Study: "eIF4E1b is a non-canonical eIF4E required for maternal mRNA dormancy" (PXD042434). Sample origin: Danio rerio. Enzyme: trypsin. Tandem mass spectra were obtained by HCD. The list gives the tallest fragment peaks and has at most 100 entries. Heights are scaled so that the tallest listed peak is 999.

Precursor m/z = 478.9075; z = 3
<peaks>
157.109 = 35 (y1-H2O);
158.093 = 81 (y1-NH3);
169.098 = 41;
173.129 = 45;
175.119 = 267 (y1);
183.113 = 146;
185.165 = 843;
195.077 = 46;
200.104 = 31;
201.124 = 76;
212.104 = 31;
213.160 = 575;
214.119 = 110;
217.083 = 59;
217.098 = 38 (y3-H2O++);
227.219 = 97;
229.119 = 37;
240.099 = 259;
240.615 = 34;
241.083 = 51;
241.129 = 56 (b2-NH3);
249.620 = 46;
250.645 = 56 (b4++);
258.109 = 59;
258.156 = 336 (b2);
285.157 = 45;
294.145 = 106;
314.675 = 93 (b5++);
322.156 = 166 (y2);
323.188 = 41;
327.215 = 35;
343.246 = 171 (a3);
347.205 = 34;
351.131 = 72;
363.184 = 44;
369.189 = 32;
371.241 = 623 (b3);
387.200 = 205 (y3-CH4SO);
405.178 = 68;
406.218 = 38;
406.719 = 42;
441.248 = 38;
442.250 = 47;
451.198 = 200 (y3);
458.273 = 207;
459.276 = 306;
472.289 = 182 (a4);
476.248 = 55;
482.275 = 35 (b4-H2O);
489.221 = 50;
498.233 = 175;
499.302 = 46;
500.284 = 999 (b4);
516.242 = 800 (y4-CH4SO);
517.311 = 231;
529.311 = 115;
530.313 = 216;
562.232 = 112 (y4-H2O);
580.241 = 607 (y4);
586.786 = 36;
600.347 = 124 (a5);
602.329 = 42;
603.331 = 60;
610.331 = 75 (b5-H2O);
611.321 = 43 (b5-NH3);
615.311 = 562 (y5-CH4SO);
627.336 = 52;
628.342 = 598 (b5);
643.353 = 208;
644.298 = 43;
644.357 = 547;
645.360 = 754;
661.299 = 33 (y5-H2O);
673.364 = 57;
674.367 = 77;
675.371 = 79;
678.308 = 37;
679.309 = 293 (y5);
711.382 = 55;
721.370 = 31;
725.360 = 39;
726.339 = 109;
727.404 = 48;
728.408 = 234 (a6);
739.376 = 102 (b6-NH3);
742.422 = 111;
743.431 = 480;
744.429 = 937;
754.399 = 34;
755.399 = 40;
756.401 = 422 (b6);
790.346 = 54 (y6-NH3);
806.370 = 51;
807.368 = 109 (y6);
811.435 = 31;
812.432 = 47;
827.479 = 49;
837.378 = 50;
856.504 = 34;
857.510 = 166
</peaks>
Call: RTLEQQVEEM(ox)R, near certain
Calculated mass: 1433.6933 Da | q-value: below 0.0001 | Protein: Myosin-10 isoform X1 (myh10, A0A8M3BA62) | Location: 1576-1586 | Precursor neutral mass: 1433.701 Da | Residues whose order the peaks leave open: R1-T2
Likely also present: VLVNAPVSR (2+, m/z 477.79): b2 = 213.160 | y4 = 458.273 | y5 = 529.311 | y6 = 643.353 | y7 = 742.422